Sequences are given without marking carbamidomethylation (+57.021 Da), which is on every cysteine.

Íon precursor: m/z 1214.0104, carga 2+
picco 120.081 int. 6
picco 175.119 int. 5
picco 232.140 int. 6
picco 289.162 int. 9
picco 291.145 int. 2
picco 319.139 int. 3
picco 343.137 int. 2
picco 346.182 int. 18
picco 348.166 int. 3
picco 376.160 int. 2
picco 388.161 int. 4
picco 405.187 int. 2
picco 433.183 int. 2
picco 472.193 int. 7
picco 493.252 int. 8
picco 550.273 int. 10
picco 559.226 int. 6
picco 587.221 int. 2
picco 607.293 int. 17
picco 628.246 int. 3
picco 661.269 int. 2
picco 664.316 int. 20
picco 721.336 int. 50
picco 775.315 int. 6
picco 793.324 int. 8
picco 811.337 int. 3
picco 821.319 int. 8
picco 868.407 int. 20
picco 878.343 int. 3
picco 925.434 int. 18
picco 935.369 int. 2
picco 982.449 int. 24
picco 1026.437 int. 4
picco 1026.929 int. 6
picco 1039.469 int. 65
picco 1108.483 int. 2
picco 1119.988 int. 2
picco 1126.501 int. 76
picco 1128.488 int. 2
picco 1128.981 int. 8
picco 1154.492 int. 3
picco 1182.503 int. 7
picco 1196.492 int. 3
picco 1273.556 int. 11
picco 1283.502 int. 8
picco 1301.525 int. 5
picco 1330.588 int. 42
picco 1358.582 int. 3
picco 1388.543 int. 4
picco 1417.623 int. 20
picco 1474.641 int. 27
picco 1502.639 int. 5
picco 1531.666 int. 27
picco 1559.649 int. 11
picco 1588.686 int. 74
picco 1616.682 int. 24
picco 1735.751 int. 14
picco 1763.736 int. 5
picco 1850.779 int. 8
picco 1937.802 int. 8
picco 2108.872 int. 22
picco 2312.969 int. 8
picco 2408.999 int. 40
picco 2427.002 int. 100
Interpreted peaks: {"175.119": "y1", "232.140": "y2", "289.162": "y3", "346.182": "y4", "493.252": "y5", "550.273": "y6", "607.293": "y7", "664.316": "y8", "721.336": "y9", "868.407": "y10", "925.434": "y11", "982.449": "y12", "1039.469": "y13", "1126.501": "y14", "1273.556": "y15", "1330.588": "y16", "1417.623": "y17", "1474.641": "y18", "1531.666": "y19", "1588.686": "y20", "1735.751": "y21", "1850.779": "y22", "1937.802": "y23", "1026.437": "y25(2+)", "2108.872": "y26", "1128.488": "y27(2+)", "2312.969": "y28", "319.139": "b4", "376.160": "b5", "433.183": "b6", "1301.525": "b16", "1388.543": "b17", "1108.483": "y14-H2O", "472.193": "b7-H2O", "559.226": "b8-H2O", "821.319": "b10-H2O", "878.343": "b11-H2O", "935.369": "b12-H2O", "1283.502": "b16-H2O", "291.145": "a4", "348.166": "a5", "405.187": "a6", "2427.002": "precursor", "120.081": "imm(F)"}
Plausible peptides:
1. GGGFGGGSS(fo)FGGGSGFSGGGFGGGGFGGGR (likely)

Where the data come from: The sample was prepared from Mus musculus. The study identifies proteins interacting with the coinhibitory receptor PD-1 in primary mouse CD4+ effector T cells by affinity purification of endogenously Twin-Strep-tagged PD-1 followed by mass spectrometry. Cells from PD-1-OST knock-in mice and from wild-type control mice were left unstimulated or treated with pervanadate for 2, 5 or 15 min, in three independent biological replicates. The sample: material: CD4+ effector T cells; extract: Strep-Tactin affinity purification of PD-1 complexes. The protease used was trypsin. These spectra were measured on Orbitrap Fusion Lumos. Charge deconvolution was applied to those fragments whose charge was readable.